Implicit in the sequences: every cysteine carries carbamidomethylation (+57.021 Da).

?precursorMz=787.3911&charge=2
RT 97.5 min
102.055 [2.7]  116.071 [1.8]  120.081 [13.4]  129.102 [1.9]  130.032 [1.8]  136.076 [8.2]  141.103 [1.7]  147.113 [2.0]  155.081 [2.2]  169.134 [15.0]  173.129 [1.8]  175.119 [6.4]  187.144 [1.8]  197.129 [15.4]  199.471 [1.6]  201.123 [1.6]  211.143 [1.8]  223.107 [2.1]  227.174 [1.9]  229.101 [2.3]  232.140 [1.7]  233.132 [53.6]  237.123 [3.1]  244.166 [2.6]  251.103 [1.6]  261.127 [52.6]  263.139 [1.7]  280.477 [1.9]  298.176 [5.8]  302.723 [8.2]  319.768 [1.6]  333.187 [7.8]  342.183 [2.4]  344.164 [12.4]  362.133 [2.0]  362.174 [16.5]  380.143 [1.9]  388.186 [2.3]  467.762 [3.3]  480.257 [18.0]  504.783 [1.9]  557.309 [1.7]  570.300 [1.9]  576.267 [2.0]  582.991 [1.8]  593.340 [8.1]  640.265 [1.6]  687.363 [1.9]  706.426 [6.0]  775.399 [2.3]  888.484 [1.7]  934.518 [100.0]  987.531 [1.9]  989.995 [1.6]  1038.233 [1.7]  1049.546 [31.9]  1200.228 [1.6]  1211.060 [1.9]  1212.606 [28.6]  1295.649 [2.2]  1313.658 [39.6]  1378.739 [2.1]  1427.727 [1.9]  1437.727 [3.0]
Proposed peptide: M(+15.99)LTYDPMLLFTGR
Match probability: 99%
Could also be: none close
Molecular formula: C71H112N16O20S2 | Precursor error: -0.2 ppm | Source protein: All-trans-retinol dehydrogenase [NAD(+)] ADH7 (ADH7, P40394) | Residues: 312-324 | Taxon: Homo sapiens
Ion assignments: 120.081 [imm F]; 136.076 [imm Y]; 175.119 [y1]; 197.129 [b2-CH4SO]; 227.174 [int. LL]; 229.101 [int. PM]; 232.140 [y2]; 233.132 [a2]; 261.127 [b2]; 298.176 [b3-CH4SO]; 333.187 [y3]; 342.183 [int. PML]; 344.164 [b3-H2O]; 362.133 [int. TYD-H2O]; 362.174 [b3]; 380.143 [int. TYD]; 467.762 [y8²⁺]; 480.257 [y4]; 576.267 [b5-CH4SO]; 593.340 [y5]; 640.265 [b5]; 706.426 [y6]; 934.518 [y8]; 1049.546 [y9]; 1212.606 [y10]; 1295.649 [y11-H2O]; 1313.658 [y11]

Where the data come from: The sample derives from Homo sapiens. Swab saliva lysed in SDC buffer, digested with trypsin/LysC, cleaned on SDB-RPS StageTips; optional basic reversed-phase fractionation into 8 fractions; 100-min gradient, EASY-nLC 1000, Q Exactive HF. Sample details: material: saliva; clinical group: healthy; fraction: 1. Digest: trypsin. Frag. method: HCD.